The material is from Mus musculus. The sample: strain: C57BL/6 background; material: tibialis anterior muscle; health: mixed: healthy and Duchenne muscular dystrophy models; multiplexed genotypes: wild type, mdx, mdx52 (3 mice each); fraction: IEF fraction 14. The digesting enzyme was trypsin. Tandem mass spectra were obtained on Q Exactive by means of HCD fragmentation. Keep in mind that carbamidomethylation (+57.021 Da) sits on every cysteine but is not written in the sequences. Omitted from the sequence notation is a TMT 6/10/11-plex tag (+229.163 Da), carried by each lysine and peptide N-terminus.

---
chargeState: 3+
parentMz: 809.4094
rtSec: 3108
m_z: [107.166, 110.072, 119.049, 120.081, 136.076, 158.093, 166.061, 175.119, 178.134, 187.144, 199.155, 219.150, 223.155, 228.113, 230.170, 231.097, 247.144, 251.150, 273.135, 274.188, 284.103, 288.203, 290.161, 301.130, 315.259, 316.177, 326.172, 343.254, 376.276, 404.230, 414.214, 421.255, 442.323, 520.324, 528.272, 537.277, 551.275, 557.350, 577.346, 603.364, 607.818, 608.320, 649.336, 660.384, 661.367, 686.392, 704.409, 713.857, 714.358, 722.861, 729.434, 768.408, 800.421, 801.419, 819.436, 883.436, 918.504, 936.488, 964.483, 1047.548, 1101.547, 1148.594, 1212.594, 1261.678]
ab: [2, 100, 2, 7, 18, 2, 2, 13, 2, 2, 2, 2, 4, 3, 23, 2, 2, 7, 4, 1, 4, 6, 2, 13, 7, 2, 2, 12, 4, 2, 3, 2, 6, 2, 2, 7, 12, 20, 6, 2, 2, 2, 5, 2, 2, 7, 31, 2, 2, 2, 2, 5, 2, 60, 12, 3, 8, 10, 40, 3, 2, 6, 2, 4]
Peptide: IVDEDYHLTEVDTM(+15.99)VFVR [confident]
Modified residues: oxidation on M14; Molecular formula: C105[13C]4H169N24[15N]O35S; Monoisotopic mass: 2425.2038 Da; Mass error: +1.1 ppm; Bond coverage: 15 of 17; Organism: Mus musculus; Neutral mass: 2425.206 Da; Stretches of unproven order: T9-E10, T13-M14
Ion assignments: imm H at 110.072 | imm F at 120.081 | imm Y at 136.076 | y1-NH3 at 158.093 | y1 at 175.119 | internal VF-CO at 219.150 | internal HL-CO at 223.155 | whole tag at 230.170 | internal TE at 231.097 | internal VF at 247.144 | internal HL at 251.150 | internal YH-CO at 273.135 | y2 at 274.188 | internal YH at 301.130 | a1 at 315.259 | b1 at 343.254 | y3-NH3 at 404.230 | internal YHL at 414.214 | y3 at 421.255 | b2 at 442.323 | y4 at 520.324 | b7++ at 551.275 | b3 at 557.350 | y5-CH4SO at 603.364 | b8++ at 607.818 | b8++ 13C at 608.320 | b9-H2O++ at 649.336 | b4 at 686.392 | y6-CH4SO at 704.409 | b10-H2O++ at 713.857 | b10-H2O++ 13C at 714.358 | b10++ at 722.861 | y6 at 768.408 | b5 at 801.419 | y7-CH4SO at 819.436 | y7 at 883.436 | y8-CH4SO at 918.504 | a6 at 936.488 | b6 at 964.483 | y9-CH4SO at 1047.548 | b7 at 1101.547 | y10-CH4SO at 1148.594 | y10 at 1212.594 | y11-CH4SO at 1261.678